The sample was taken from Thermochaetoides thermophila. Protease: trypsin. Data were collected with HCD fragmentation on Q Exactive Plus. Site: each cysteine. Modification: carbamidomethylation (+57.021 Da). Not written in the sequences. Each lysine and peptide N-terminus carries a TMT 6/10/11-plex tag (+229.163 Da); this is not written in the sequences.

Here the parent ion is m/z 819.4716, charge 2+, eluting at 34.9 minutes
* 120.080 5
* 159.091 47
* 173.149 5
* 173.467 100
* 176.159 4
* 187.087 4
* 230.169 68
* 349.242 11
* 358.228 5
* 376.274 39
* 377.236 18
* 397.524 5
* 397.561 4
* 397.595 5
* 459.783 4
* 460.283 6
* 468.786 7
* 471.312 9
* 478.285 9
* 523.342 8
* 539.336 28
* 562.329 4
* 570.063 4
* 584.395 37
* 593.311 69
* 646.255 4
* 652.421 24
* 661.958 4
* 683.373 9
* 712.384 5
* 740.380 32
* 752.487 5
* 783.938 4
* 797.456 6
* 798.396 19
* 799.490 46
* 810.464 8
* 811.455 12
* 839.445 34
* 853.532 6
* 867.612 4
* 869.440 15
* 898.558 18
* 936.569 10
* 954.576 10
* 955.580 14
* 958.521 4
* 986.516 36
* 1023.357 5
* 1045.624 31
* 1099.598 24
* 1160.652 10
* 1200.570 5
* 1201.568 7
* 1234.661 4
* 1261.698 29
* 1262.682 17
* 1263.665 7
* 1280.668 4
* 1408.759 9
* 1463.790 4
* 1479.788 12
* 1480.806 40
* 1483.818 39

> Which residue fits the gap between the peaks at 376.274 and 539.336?
Subtraction gives 163.062, which matches the residue mass of tyrosine (Y) (163.063).

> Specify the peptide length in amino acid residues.
Residues: 9.

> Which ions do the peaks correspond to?
y1+ +K = 376.274 | y2+ +Y = 539.336 | y3+ +L = 652.421 | y4+ +F = 799.490 | y5+ +V = 898.558 | y6+ +F = 1045.624 | y7+ +D = 1160.652 | y8+ +T = 1261.698 | b1+ +F = 377.236 | b2+ +T = 478.285 | b3+ +D = 593.311 | b4+ +F = 740.380 | b5+ +V = 839.445 | b6+ +F = 986.516 | b7+ +L = 1099.598 | a1+ = 349.242 | a4+ = 712.384 | a5+ = 811.455 | a6+ = 958.521 | precursor-H2O++ = 810.464 | imm F = 120.080 | whole tag = 230.169

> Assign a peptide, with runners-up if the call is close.
FTDFVFLYK
Confidence in the match: 0.99
Alternatives: nothing close